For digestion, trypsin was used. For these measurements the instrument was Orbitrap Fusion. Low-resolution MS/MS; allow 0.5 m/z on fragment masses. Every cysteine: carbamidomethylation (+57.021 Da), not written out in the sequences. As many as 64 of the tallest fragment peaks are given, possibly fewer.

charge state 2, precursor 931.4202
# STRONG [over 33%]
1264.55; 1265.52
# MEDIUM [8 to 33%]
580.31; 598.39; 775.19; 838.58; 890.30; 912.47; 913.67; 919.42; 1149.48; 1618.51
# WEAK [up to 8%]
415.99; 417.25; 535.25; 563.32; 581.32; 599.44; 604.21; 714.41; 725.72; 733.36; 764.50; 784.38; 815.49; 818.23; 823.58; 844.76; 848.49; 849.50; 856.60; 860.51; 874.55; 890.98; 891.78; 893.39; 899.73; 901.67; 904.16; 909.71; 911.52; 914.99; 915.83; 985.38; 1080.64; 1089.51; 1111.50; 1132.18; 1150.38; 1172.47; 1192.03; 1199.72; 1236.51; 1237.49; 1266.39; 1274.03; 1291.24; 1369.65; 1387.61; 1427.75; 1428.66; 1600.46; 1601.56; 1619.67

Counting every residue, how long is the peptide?
The peptide is 16 residues long.

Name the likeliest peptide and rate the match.
GEFTYPSFSLEEACKP
Probability: 99%

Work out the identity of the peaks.
1264.55 y11, 1265.52 y11 isotope, 580.31 b5-18, 1149.48 y10-18, 598.39 b5, 838.58 y14^2, 912.47 b8-17, 1618.51 b14, 1427.75 y12, 1619.67 b14 isotope, 911.52 b8-18, 714.41 y12^2, 1150.38 y10-18 isotope, 581.32 b5-18 isotope, 417.25 b4-18, 1428.66 y12 isotope, 1387.61 b12, 599.44 b5 isotope, 1369.65 b12-18, 604.21 y5, 1080.64 y9, 733.36 y6, 1111.50 b10-18

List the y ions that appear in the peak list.
y5, y6, y9, y11, y12 and y14.

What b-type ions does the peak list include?
b5, b12 and b14.

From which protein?
GDSL esterase/lipase (KP509_31G059900, A0A8T2R0A3), residues 391 to 406.